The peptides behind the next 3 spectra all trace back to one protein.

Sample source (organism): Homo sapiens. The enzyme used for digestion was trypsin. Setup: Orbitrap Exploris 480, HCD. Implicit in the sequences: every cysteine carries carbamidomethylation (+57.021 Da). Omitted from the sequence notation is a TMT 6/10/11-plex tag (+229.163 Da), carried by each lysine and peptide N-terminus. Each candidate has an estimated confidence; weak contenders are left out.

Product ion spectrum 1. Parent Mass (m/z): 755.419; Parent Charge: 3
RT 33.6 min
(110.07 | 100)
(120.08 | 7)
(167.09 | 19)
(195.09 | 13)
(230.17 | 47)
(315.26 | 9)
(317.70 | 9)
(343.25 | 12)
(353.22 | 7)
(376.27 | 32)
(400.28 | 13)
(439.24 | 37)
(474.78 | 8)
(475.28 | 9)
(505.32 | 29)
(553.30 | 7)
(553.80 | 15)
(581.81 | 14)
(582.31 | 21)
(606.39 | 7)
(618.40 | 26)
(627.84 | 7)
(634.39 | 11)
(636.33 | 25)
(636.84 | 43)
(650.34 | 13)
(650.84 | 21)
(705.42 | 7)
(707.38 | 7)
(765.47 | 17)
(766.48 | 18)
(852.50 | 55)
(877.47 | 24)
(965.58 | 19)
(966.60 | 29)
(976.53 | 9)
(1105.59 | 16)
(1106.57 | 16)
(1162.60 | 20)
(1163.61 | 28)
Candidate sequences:
* LGPHAGDVEGHLSFLEK (secure)
Ion assignments: 110.07 is imm. H | 120.08 is imm. F | 167.09 is GH-CO internal | 195.09 is GH internal | 230.17 is tag ion | 315.26 is a1 | 317.70 is b4^2+ | 343.25 is b1 | 353.22 is b5^2+ | 376.27 is y1 | 400.28 is b2 | 439.24 is b7^2+ | 474.78 is y6-NH3^2+ | 505.32 is y2 | 553.30 is b9^2+ | 581.81 is b10^2+ | 606.39 is a4 | 618.40 is y3 | 634.39 is b4 | 636.33 is y9-NH3^2+ | 650.34 is b11^2+ | 705.42 is b5 | 765.47 is y4 | 852.50 is y5 | 877.47 is b7 | 965.58 is y6 | 976.53 is b8 | 1105.59 is b9 | 1162.60 is b10

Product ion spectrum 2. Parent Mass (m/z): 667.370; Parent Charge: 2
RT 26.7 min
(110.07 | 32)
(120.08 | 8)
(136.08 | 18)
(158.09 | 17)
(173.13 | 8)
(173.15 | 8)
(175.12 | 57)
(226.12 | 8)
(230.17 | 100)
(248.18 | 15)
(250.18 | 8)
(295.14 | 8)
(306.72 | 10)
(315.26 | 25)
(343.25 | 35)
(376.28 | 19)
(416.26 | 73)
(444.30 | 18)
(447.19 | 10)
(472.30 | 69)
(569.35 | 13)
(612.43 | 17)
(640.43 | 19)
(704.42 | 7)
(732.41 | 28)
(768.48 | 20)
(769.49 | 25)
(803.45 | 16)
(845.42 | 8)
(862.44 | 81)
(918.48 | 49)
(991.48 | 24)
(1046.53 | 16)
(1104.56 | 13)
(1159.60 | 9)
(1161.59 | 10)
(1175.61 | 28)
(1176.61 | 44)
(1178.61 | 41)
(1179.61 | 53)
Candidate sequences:
* LEPYADQLR (secure)
Ion assignments: 136.08 is imm. Y | 158.09 is y1-NH3 | 175.12 is y1 | 230.17 is tag ion | 315.26 is a1 | 343.25 is b1 | 416.26 is y3 | 444.30 is a2 | 447.19 is PYAD internal | 472.30 is b2 | 569.35 is b3 | 704.42 is a4 | 732.41 is b4 | 803.45 is b5 | 845.42 is y7-NH3 | 862.44 is y7 | 918.48 is b6 | 991.48 is y8 | 1046.53 is b7

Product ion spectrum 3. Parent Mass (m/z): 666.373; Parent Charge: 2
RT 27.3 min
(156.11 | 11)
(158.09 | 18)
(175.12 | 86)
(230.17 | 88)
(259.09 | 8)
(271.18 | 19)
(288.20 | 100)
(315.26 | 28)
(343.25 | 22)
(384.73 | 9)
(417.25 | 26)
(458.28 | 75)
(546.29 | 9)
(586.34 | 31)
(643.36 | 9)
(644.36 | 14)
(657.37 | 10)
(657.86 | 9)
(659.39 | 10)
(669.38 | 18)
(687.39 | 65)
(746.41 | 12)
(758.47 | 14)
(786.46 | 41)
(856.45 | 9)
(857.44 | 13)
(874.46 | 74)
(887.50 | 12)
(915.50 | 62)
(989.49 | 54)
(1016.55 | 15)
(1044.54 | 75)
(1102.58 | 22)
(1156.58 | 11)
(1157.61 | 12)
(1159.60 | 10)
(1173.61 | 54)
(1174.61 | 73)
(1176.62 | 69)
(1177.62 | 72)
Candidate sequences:
* IDQTVEELR (secure)
Ion assignments: 158.09 is y1-NH3 | 175.12 is y1 | 230.17 is tag ion | 259.09 is EE internal | 271.18 is y2-NH3 | 288.20 is y2 | 315.26 is a1 | 343.25 is b1 | 417.25 is y3 | 458.28 is b2 | 546.29 is y4 | 586.34 is b3 | 657.37 is p-H2O^2+ | 657.86 is p-NH3^2+ | 659.39 is a4 | 669.38 is b4-H2O | 687.39 is b4 | 746.41 is y6 | 786.46 is b5 | 856.45 is y7-H2O | 857.44 is y7-NH3 | 874.46 is y7 | 887.50 is a6 | 915.50 is b6 | 989.49 is y8 | 1016.55 is a7 | 1044.54 is b7

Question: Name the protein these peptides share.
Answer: Apolipoprotein A-IV (APOA4, P06727).

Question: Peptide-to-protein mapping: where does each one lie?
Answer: LEPYADQLR (135-143), IDQTVEELR (212-220), LGPHAGDVEGHLSFLEK (329-345).

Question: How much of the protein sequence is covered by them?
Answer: Together they cover 35 out of 396 residues (9%).